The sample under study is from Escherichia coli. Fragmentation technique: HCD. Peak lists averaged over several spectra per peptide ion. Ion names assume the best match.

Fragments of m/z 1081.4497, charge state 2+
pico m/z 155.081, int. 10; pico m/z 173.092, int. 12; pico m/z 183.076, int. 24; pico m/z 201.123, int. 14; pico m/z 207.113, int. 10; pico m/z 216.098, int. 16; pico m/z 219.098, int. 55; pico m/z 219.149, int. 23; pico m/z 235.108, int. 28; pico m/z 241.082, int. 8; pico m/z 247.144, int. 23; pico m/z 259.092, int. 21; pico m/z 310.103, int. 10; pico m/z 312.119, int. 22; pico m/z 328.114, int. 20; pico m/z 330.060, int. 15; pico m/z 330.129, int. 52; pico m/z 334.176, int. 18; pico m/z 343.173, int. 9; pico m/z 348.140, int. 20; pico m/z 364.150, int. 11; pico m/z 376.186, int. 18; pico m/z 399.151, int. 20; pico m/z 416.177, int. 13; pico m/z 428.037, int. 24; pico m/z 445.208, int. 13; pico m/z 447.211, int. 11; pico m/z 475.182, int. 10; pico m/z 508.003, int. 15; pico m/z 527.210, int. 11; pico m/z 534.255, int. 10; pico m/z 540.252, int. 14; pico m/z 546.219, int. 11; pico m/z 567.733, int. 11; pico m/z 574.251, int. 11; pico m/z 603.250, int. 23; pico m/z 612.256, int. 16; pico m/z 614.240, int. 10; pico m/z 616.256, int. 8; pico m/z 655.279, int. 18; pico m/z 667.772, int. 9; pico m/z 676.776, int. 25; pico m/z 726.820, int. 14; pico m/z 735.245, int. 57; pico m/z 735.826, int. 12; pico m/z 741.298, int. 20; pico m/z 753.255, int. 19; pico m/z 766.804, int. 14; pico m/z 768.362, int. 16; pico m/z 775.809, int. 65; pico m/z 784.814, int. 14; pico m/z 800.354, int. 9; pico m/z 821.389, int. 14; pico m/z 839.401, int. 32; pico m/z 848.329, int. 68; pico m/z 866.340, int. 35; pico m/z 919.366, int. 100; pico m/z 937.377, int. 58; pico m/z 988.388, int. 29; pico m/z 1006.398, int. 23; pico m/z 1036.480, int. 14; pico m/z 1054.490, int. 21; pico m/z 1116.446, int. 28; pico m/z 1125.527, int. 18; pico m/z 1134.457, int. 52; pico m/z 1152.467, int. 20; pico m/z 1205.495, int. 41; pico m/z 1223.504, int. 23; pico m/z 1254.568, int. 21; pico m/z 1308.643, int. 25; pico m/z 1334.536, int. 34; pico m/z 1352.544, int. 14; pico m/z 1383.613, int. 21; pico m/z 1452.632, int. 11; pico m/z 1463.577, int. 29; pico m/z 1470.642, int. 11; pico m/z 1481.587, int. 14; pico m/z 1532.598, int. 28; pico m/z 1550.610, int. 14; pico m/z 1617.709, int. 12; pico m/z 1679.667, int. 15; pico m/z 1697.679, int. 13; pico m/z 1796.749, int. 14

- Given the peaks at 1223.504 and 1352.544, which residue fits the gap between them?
  The residue matching the gap of 129.040 is glutamate (E), residue mass 129.043.

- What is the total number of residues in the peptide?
  Length: 19 residues.

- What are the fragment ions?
    207.113 int(SF-CO)
  216.098 int(SQ)
  219.098 y2
  219.149 int(FV-CO)
  235.108 int(SF)
  241.082 int(EE-H2O)
  247.144 int(FV)
  259.092 int(EE)
  330.129 y3-H2O
  334.176 int(SFV)
  343.173 b3
  348.140 y3
  364.150 int(ESF)
  376.186 int(FVE)
  416.177 int(SQAE)
  447.211 y4
  540.252 b5-H3PO4
  567.733 b10-H2O++
  603.250 b11-H2O++
  612.256 b11++
  655.279 b6-H3PO4
  667.772 b12-H2O++
  676.776 b12++
  735.245 b6-H2O
  735.826 b14-H3PO4++
  741.298 b13++
  753.255 b6
  768.362 b7-H3PO4
  775.809 b14-H2O++
  784.814 b14++
  839.401 b8-H3PO4
  848.329 b7-H2O
  866.340 b7
  919.366 b8-H2O
  937.377 b8
  1006.398 b9-H2O
  1054.490 b10-H3PO4
  1125.527 b11-H3PO4
  1134.457 b10-H2O
  1152.467 b10
  1205.495 b11-H2O
  1223.504 b11
  1254.568 b12-H3PO4
  1334.536 b12-H2O
  1352.544 b12
  1383.613 b13-H3PO4
  1463.577 b13-H2O
  1470.642 b14-H3PO4
  1481.587 b13
  1550.610 b14-H2O
  1617.709 b15-H3PO4
  1697.679 b15-H2O
  1796.749 b16-H2O

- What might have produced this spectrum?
  * EGRS[Phospho]QDLASQAEESFVEAE (99%)

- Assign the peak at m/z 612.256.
  For m/z 612.256, the assignment is b11++: the first 11 residues (EGRSQDLASQA), charge 2+.

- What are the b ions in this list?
  b3, b6, b7, b8, b10, b11, b12, b13 and b14.